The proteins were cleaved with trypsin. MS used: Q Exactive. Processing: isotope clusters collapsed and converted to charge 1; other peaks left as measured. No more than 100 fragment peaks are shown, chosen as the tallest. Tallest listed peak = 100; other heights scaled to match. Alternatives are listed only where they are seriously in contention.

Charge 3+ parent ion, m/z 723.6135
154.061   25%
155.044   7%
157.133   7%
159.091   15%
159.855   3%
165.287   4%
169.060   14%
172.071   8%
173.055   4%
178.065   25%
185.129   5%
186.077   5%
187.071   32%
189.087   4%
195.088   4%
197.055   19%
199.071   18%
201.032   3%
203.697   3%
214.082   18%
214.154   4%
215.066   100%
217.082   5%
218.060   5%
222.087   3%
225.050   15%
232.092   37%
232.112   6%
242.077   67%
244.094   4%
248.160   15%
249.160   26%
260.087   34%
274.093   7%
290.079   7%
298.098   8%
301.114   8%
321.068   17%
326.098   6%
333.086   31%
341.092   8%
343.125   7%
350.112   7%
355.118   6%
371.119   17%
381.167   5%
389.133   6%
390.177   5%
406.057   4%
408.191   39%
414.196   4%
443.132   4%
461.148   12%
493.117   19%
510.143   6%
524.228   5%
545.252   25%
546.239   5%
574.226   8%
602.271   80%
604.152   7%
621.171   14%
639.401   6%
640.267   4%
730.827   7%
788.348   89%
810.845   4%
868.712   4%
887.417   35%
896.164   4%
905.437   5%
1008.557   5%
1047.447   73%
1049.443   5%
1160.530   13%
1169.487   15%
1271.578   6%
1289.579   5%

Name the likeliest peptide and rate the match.
(cam)-DSEC(cam)C(cam)GDQLC(cam)VWGHC(cam)TK
Conf.: very likely

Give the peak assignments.
- immonium W, 159.091
- b1, 173.055
- int SE-28, 189.087
- int GH, 195.088
- int SE-18, 199.071
- int SE, 217.082
- int C(cam)G, 218.060
- a2, 232.092
- b2-18, 242.077
- int DQ, 244.094
- y2, 248.160
- b2, 260.087
- int EC(cam), 290.079
- int HC(cam), 298.098
- int GDQ, 301.114
- int C(cam)C(cam), 321.068
- int C(cam)GD, 333.086
- int GHC(cam), 355.118
- b3-18, 371.119
- int WGH, 381.167
- b3, 389.133
- y3-18, 390.177
- y3, 408.191
- int GDQL, 414.196
- int C(cam)GDQ, 461.148
- int C(cam)C(cam)GD, 493.117
- y8^2, 524.228
- y4, 545.252
- y5, 602.271
- y12^2, 730.827
- y6, 788.348
- y13^2, 810.845
- y7, 887.417
- y8, 1047.447
- y9, 1160.530
- y10-17, 1271.578